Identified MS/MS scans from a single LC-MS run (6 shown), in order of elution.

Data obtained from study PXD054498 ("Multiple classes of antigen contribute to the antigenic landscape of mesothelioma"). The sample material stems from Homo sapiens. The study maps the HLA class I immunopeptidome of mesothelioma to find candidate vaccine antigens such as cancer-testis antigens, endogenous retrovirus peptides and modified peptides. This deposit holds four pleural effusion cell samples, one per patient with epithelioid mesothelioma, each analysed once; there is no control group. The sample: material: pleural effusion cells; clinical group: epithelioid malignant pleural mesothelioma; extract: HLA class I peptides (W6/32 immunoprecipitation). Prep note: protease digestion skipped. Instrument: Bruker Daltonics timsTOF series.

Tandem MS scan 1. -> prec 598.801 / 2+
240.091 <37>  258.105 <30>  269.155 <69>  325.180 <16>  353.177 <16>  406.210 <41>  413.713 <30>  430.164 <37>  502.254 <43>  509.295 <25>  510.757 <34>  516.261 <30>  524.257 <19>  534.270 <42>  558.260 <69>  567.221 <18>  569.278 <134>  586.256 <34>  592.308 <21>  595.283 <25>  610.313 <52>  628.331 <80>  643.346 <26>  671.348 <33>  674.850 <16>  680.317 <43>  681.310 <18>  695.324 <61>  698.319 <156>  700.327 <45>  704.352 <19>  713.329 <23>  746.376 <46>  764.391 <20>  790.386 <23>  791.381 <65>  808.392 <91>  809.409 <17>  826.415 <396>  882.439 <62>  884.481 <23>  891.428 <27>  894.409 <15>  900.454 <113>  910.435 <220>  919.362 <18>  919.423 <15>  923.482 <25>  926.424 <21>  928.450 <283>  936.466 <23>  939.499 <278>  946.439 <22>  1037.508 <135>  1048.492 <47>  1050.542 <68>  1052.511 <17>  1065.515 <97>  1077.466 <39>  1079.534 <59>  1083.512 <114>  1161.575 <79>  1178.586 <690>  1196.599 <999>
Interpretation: EQIKEYHHL (99%)
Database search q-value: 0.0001
Peaks accounted for:
240.091 <37>[b2-18]  258.105 <30>[b2]  269.155 <69>[y2]  325.180 <16>[?]  353.177 <16>[b3-18]  406.210 <41>[y3]  413.713 <30>[y6^2]  430.164 <37>[internal EYH]  502.254 <43>[?]  509.295 <25>[?]  510.757 <34>[?]  516.261 <30>[?]  524.257 <19>[b8-18^2]  534.270 <42>[y8^2]  558.260 <69>[internal KEYH]  567.221 <18>[internal EYHH]  569.278 <134>[y4]  586.256 <34>[?]  592.308 <21>[?]  595.283 <25>[?]  610.313 <52>[b5-18]  628.331 <80>[b5]  643.346 <26>[?]  671.348 <33>[?]  674.850 <16>[?]  680.317 <43>[y5-18]  681.310 <18>[y5-18 iso1]  695.324 <61>[?]  698.319 <156>[y5]  700.327 <45>[?]  704.352 <19>[?]  713.329 <23>[?]  746.376 <46>[?]  764.391 <20>[?]  790.386 <23>[?]  791.381 <65>[b6]  808.392 <91>[y6-18]  809.409 <17>[y6-17]  826.415 <396>[y6]  882.439 <62>[?]  884.481 <23>[?]  891.428 <27>[?]  894.409 <15>[?]  900.454 <113>[a7]  910.435 <220>[b7-18]  919.362 <18>[?]  919.423 <15>[?]  923.482 <25>[?]  926.424 <21>[?]  928.450 <283>[b7]  936.466 <23>[?]  939.499 <278>[y7]  946.439 <22>[?]  1037.508 <135>[a8]  1048.492 <47>[b8-17]  1050.542 <68>[y8-17]  1052.511 <17>[?]  1065.515 <97>[b8]  1077.466 <39>[?]  1079.534 <59>[?]  1083.512 <114>[?]  1161.575 <79>[?]  1178.586 <690>[?]  1196.599 <999>[prec]

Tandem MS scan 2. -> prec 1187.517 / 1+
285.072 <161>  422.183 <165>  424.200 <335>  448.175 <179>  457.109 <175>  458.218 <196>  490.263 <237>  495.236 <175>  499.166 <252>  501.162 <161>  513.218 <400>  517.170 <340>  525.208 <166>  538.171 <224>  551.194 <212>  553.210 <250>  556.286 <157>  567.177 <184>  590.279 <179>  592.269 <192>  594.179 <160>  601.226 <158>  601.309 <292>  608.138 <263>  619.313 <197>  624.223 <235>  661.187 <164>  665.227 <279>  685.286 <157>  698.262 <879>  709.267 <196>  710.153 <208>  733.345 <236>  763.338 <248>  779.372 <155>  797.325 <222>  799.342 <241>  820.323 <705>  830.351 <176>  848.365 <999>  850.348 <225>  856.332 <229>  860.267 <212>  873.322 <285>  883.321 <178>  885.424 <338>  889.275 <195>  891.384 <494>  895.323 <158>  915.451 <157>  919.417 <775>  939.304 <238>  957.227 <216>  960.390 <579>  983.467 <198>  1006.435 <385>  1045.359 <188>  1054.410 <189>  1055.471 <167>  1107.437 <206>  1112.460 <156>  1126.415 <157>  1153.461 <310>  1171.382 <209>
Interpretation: VQYVEGGDASY (99%)
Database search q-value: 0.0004
Peaks accounted for:
285.072 <161>[?]  422.183 <165>[?]  424.200 <335>[?]  448.175 <179>[?]  457.109 <175>[?]  458.218 <196>[?]  490.263 <237>[b4]  495.236 <175>[?]  499.166 <252>[?]  501.162 <161>[?]  513.218 <400>[?]  517.170 <340>[?]  525.208 <166>[?]  538.171 <224>[?]  551.194 <212>[y6-18]  553.210 <250>[?]  556.286 <157>[?]  567.177 <184>[?]  590.279 <179>[?]  592.269 <192>[?]  594.179 <160>[?]  601.226 <158>[?]  601.309 <292>[b5-18]  608.138 <263>[?]  619.313 <197>[b5]  624.223 <235>[?]  661.187 <164>[?]  665.227 <279>[?]  685.286 <157>[?]  698.262 <879>[y7]  709.267 <196>[?]  710.153 <208>[?]  733.345 <236>[b7]  763.338 <248>[?]  779.372 <155>[?]  797.325 <222>[y8]  799.342 <241>[?]  820.323 <705>[?]  830.351 <176>[b8-18]  848.365 <999>[b8]  850.348 <225>[?]  856.332 <229>[?]  860.267 <212>[?]  873.322 <285>[?]  883.321 <178>[?]  885.424 <338>[?]  889.275 <195>[?]  891.384 <494>[?]  895.323 <158>[?]  915.451 <157>[?]  919.417 <775>[b9]  939.304 <238>[?]  957.227 <216>[?]  960.390 <579>[y9]  983.467 <198>[?]  1006.435 <385>[b10]  1045.359 <188>[?]  1054.410 <189>[?]  1055.471 <167>[?]  1107.437 <206>[?]  1112.460 <156>[?]  1126.415 <157>[?]  1153.461 <310>[?]  1171.382 <209>[?]

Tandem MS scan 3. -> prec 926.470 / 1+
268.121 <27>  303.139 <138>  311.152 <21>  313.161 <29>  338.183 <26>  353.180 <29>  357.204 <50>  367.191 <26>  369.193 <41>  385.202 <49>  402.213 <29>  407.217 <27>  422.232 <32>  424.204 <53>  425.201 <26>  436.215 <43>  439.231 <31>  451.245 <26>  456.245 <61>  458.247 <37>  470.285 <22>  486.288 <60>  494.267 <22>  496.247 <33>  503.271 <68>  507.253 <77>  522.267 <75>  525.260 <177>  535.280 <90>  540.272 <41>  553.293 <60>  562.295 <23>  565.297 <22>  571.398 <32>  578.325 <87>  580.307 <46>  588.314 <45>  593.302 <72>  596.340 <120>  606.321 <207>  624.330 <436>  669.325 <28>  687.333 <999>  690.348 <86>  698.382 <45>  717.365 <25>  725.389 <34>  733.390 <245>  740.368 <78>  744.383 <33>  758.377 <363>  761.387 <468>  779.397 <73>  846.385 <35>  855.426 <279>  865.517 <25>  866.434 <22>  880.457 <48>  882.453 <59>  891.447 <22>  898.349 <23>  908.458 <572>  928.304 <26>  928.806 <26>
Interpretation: APAPSTVHF (99%)
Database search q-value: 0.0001
Peaks accounted for:
268.121 <27>[?]  303.139 <138>[y2]  311.152 <21>[?]  313.161 <29>[?]  338.183 <26>[internal TVH]  353.180 <29>[internal PAPS]  357.204 <50>[?]  367.191 <26>[?]  369.193 <41>[?]  385.202 <49>[internal PSTV]  402.213 <29>[y3]  407.217 <27>[?]  422.232 <32>[?]  424.204 <53>[b5]  425.201 <26>[b5 iso1]  436.215 <43>[?]  439.231 <31>[?]  451.245 <26>[?]  456.245 <61>[?]  458.247 <37>[?]  470.285 <22>[?]  486.288 <60>[?]  494.267 <22>[?]  496.247 <33>[?]  503.271 <68>[y4]  507.253 <77>[b6-18]  522.267 <75>[internal PSTVH]  525.260 <177>[b6]  535.280 <90>[?]  540.272 <41>[?]  553.293 <60>[internal PAPSTV]  562.295 <23>[?]  565.297 <22>[?]  571.398 <32>[?]  578.325 <87>[?]  580.307 <46>[?]  588.314 <45>[?]  593.302 <72>[?]  596.340 <120>[a7]  606.321 <207>[b7-18]  624.330 <436>[b7]  669.325 <28>[y6-18]  687.333 <999>[y6]  690.348 <86>[?]  698.382 <45>[?]  717.365 <25>[?]  725.389 <34>[?]  733.390 <245>[a8]  740.368 <78>[y7-18]  744.383 <33>[?]  758.377 <363>[y7]  761.387 <468>[b8]  779.397 <73>[?]  846.385 <35>[?]  855.426 <279>[y8]  865.517 <25>[?]  866.434 <22>[?]  880.457 <48>[?]  882.453 <59>[?]  891.447 <22>[?]  898.349 <23>[?]  908.458 <572>[prec-18]  928.304 <26>[?]  928.806 <26>[?]

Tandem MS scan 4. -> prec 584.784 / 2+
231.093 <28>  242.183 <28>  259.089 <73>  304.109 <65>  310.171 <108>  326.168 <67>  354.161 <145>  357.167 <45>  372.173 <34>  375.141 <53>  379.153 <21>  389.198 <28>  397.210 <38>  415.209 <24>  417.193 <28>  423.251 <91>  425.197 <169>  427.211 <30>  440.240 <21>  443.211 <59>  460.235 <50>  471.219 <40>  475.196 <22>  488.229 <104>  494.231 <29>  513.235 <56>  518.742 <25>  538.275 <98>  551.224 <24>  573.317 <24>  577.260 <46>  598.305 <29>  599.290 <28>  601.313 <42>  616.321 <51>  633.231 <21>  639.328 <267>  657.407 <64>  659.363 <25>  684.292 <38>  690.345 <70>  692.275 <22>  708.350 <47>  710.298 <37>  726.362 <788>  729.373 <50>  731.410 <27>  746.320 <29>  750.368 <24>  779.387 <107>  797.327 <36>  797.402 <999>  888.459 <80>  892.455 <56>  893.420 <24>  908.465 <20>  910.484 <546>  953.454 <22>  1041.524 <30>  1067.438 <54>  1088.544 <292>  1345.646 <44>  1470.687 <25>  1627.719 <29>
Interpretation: EEIASTDLKY (99%)
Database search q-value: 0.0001
Peaks accounted for:
231.093 <28>[a2]  242.183 <28>[internal LK]  259.089 <73>[b2]  304.109 <65>[internal STD]  310.171 <108>[y2]  326.168 <67>[?]  354.161 <145>[b3-18]  357.167 <45>[?]  372.173 <34>[b3]  375.141 <53>[internal ASTD]  379.153 <21>[?]  389.198 <28>[?]  397.210 <38>[?]  415.209 <24>[a4]  417.193 <28>[internal STDL]  423.251 <91>[y3]  425.197 <169>[b4-18]  427.211 <30>[?]  440.240 <21>[?]  443.211 <59>[b4]  460.235 <50>[?]  471.219 <40>[?]  475.196 <22>[?]  488.229 <104>[?]  494.231 <29>[?]  513.235 <56>[?]  518.742 <25>[?]  538.275 <98>[y4]  551.224 <24>[?]  573.317 <24>[?]  577.260 <46>[?]  598.305 <29>[?]  599.290 <28>[?]  601.313 <42>[?]  616.321 <51>[?]  633.231 <21>[?]  639.328 <267>[y5]  657.407 <64>[?]  659.363 <25>[?]  684.292 <38>[?]  690.345 <70>[?]  692.275 <22>[?]  708.350 <47>[y6-18]  710.298 <37>[?]  726.362 <788>[y6]  729.373 <50>[?]  731.410 <27>[?]  746.320 <29>[b7]  750.368 <24>[?]  779.387 <107>[y7-18]  797.327 <36>[?]  797.402 <999>[y7]  888.459 <80>[?]  892.455 <56>[y8-18]  893.420 <24>[?]  908.465 <20>[?]  910.484 <546>[y8]  953.454 <22>[?]  1041.524 <30>[?]  1067.438 <54>[?]  1088.544 <292>[?]  1345.646 <44>[?]  1470.687 <25>[?]  1627.719 <29>[?]

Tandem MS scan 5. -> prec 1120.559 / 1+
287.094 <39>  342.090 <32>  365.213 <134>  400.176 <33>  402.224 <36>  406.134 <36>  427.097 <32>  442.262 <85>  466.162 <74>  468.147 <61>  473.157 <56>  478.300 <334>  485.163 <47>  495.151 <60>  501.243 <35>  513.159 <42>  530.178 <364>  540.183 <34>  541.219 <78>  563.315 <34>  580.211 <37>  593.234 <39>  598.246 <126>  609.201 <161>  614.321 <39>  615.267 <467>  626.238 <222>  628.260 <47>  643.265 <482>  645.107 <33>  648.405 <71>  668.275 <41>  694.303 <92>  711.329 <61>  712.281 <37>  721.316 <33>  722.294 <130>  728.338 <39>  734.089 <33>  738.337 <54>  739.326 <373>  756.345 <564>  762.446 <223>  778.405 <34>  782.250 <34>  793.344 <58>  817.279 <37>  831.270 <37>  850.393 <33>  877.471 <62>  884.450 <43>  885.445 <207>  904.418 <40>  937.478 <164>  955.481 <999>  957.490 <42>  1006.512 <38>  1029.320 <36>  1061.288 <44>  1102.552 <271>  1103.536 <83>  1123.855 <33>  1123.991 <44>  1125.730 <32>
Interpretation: NEDNGIIKAF (99%)
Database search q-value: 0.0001
Peaks accounted for:
287.094 <39>[internal DNG]  342.090 <32>[?]  365.213 <134>[y3]  400.176 <33>[internal DNGI]  402.224 <36>[?]  406.134 <36>[?]  427.097 <32>[?]  442.262 <85>[?]  466.162 <74>[?]  468.147 <61>[?]  473.157 <56>[b4]  478.300 <334>[y4]  485.163 <47>[?]  495.151 <60>[?]  501.243 <35>[?]  513.159 <42>[b5-17]  530.178 <364>[b5]  540.183 <34>[?]  541.219 <78>[?]  563.315 <34>[?]  580.211 <37>[?]  593.234 <39>[?]  598.246 <126>[?]  609.201 <161>[?]  614.321 <39>[?]  615.267 <467>[a6]  626.238 <222>[b6-17]  628.260 <47>[?]  643.265 <482>[b6]  645.107 <33>[?]  648.405 <71>[y6]  668.275 <41>[?]  694.303 <92>[?]  711.329 <61>[?]  712.281 <37>[?]  721.316 <33>[?]  722.294 <130>[?]  728.338 <39>[?]  734.089 <33>[?]  738.337 <54>[b7-18]  739.326 <373>[b7-17]  756.345 <564>[b7]  762.446 <223>[y7]  778.405 <34>[?]  782.250 <34>[?]  793.344 <58>[?]  817.279 <37>[?]  831.270 <37>[?]  850.393 <33>[?]  877.471 <62>[y8]  884.450 <43>[b8]  885.445 <207>[?]  904.418 <40>[?]  937.478 <164>[b9-18]  955.481 <999>[b9]  957.490 <42>[?]  1006.512 <38>[y9]  1029.320 <36>[?]  1061.288 <44>[?]  1102.552 <271>[prec-18]  1103.536 <83>[prec-17]  1123.855 <33>[?]  1123.991 <44>[?]  1125.730 <32>[?]

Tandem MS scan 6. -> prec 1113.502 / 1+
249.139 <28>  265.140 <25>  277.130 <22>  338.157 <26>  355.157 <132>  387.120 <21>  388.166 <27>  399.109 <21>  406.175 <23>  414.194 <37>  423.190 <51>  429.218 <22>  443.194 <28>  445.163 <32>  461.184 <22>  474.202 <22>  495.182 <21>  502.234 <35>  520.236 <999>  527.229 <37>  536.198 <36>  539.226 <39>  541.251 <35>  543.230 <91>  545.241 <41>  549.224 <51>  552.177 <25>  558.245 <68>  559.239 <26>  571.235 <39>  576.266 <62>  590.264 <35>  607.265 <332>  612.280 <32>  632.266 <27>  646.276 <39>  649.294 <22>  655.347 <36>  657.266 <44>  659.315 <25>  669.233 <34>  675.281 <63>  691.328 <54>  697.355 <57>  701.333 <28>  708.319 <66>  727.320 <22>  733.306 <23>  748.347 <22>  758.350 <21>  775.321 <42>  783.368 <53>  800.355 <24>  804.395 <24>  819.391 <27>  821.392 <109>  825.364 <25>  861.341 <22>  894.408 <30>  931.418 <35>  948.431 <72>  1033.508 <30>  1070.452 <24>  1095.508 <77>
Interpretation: EYLTSPQEF (99%)
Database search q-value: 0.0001
Peaks accounted for:
249.139 <28>[?]  265.140 <25>[?]  277.130 <22>[?]  338.157 <26>[?]  355.157 <132>[internal PQE]  387.120 <21>[?]  388.166 <27>[?]  399.109 <21>[?]  406.175 <23>[?]  414.194 <37>[internal TSPQ]  423.190 <51>[y3]  429.218 <22>[?]  443.194 <28>[?]  445.163 <32>[?]  461.184 <22>[?]  474.202 <22>[?]  495.182 <21>[?]  502.234 <35>[y4-18]  520.236 <999>[y4]  527.229 <37>[?]  536.198 <36>[?]  539.226 <39>[?]  541.251 <35>[?]  543.230 <91>[?]  545.241 <41>[?]  549.224 <51>[?]  552.177 <25>[?]  558.245 <68>[?]  559.239 <26>[?]  571.235 <39>[?]  576.266 <62>[b5-18]  590.264 <35>[y5-17]  607.265 <332>[y5]  612.280 <32>[?]  632.266 <27>[?]  646.276 <39>[?]  649.294 <22>[?]  655.347 <36>[?]  657.266 <44>[?]  659.315 <25>[?]  669.233 <34>[?]  675.281 <63>[?]  691.328 <54>[b6]  697.355 <57>[?]  701.333 <28>[?]  708.319 <66>[y6]  727.320 <22>[?]  733.306 <23>[?]  748.347 <22>[?]  758.350 <21>[?]  775.321 <42>[?]  783.368 <53>[?]  800.355 <24>[?]  804.395 <24>[y7-17]  819.391 <27>[b7]  821.392 <109>[y7]  825.364 <25>[?]  861.341 <22>[?]  894.408 <30>[?]  931.418 <35>[b8-17]  948.431 <72>[b8]  1033.508 <30>[?]  1070.452 <24>[?]  1095.508 <77>[prec-18]